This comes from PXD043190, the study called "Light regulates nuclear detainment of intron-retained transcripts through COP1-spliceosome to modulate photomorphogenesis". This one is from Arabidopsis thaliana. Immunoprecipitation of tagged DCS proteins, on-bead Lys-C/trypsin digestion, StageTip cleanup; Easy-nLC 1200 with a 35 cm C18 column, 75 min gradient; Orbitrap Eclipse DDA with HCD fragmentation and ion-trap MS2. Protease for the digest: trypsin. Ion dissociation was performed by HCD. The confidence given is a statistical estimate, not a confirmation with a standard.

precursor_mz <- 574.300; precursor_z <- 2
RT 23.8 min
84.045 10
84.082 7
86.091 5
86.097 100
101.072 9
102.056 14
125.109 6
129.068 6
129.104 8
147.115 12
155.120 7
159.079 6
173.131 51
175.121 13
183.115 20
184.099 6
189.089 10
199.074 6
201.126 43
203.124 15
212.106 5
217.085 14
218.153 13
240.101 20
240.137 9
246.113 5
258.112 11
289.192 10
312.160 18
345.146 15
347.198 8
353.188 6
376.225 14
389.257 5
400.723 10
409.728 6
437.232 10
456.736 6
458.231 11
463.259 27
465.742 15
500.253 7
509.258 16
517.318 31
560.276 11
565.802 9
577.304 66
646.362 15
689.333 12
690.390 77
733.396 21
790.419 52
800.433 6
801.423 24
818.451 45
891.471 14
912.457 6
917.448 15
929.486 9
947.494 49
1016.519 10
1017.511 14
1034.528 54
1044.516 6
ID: LSEQLNSSAAK
Match confidence: 99%
PTMs: none; Intensity explained: 75%; Measured neutral mass: 1146.585 Da; Stretches of unproven order: none
Identified fragments: 147.115: y1 +K | 218.153: y2 +A | 289.192: y3 +A | 376.225: y4 +S | 463.259: y5 +S | 577.304: y6 +N | 690.390: y7 +L | 818.451: y8 +Q | 409.728: y8++ | 947.494: y9 +E | 1034.528: y10 +S | 201.126: b2 +LS | 458.231: b4 +EQ | 129.104: y1-H2O | 560.276: y6-NH3 | 800.433: y8-H2O | 801.423: y8-NH3 | 400.723: y8-H2O++ | 929.486: y9-H2O | 465.742: y9-NH3++ | 1016.519: y10-H2O | 509.258: y10-NH3++ | 183.115: b2-H2O | 312.160: b3-H2O | 912.457: b9-H2O | 173.131: a2 | 565.802: prec-NH3++ | 159.079: int(SA) | 189.089: int(SE-CO) | 199.074: int(SE-H2O) | 217.085: int(SE) | 240.101: int(EQ-H2O) | 246.113: int(SSA) | 258.112: int(EQ) | 345.146: int(SEQ) | 84.045: imm. E-H2O | 84.082: imm. K-NH3 | 86.097: imm. L/I | 101.072: imm. Q | 102.056: imm. E
Further peaks fit a co-eluting peptide: LSGTGSEGATIR/2 at m/z 574.80, with 175.121: y1 | 389.257: y3 | 517.318: y5 | 646.362: y6 | 733.396: y7 | 790.419: y8 | 891.471: y9